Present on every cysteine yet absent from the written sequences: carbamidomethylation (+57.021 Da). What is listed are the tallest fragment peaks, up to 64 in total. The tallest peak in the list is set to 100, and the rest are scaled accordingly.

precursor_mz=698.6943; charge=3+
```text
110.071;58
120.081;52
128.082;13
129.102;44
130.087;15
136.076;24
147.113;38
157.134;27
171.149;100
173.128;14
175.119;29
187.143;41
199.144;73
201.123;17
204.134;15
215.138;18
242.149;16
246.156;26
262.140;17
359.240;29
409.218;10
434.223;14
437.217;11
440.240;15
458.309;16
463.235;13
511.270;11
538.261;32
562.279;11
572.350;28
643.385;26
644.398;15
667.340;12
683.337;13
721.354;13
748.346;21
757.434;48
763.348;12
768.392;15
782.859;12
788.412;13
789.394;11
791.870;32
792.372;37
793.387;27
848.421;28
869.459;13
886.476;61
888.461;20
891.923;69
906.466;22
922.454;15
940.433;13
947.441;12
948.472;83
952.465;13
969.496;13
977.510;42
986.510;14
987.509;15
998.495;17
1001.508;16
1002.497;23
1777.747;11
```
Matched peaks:
171.149  a(2)
948.472  y(17)++
199.144  b(2)
891.923  y(16)++
120.081  immonium F
129.102  y(1)-H2O
147.113  y(1)
792.372  y(14)++ M+1
791.870  y(14)++
848.421  y(15)++
748.346  y(13)++
262.140  y(2)
130.087  y(1)-NH3
434.223  y(4)
782.859  y(14)-H2O++
Candidate: VVLSLSTQADRLFDDATDK (0.90)
PTMs: none
Elemental formula: C90H148N24O33
Theoretical neutral mass: 2093.0641 Da
Explained intensity: 39%
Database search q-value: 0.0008
Protein match: Brefeldin A-inhibited guanine nucleotide-exchange protein 3 (Arfgef3, Q3UGY8)
Residues: 1108-1126
Taxon: Mus musculus
Observed mass: 2093.061 Da

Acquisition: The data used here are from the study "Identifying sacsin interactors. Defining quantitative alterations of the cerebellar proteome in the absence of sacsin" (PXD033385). Species listed for the study: Homo sapiens and Mus musculus. Experimental condition: strain: C57BL/6; material: cerebellum; genotype: wild type; extract: whole tissue lysate (8 M urea); method: Orbitrap Exploris 480. Proteins were cut into peptides with trypsin. Precursors were fragmented using HCD.